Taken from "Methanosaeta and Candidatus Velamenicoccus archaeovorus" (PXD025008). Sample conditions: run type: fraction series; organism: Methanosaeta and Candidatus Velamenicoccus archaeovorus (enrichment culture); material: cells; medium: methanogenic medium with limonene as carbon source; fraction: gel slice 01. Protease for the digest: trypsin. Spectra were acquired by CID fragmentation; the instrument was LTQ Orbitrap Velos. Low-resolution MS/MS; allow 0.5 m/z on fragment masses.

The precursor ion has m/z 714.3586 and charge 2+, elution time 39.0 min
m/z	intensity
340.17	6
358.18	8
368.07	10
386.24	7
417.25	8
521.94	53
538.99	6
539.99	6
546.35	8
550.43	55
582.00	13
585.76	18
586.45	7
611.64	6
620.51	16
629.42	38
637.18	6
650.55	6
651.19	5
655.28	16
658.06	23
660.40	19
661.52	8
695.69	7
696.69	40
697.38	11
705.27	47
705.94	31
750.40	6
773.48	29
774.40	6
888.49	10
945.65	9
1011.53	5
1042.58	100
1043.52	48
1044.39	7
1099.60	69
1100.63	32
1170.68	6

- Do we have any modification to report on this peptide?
  None to report.

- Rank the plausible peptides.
  IGSAGPGDLNELER
Probability correct: 99%

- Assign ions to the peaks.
  - y9, 1042.58
- y10, 1099.60
- y10^2, 550.43
- y9^2, 521.94
- y9 13C, 1043.52
- precursor-H2O^2, 705.27
- y12^2, 629.42
- y10 13C, 1100.63
- y6, 773.48
- y13^2, 658.06
- y5, 660.40
- y11^2, 585.76
- b8, 655.28
- y12-H2O^2, 620.51
- y7, 888.49
- y8, 945.65
- y3, 417.25
- a5, 358.18
- y5 13C, 661.52
- y4, 546.35
- b5, 386.24
- y6 13C, 774.40
- y11, 1170.68
- b9-H2O, 750.40
- b11, 1011.53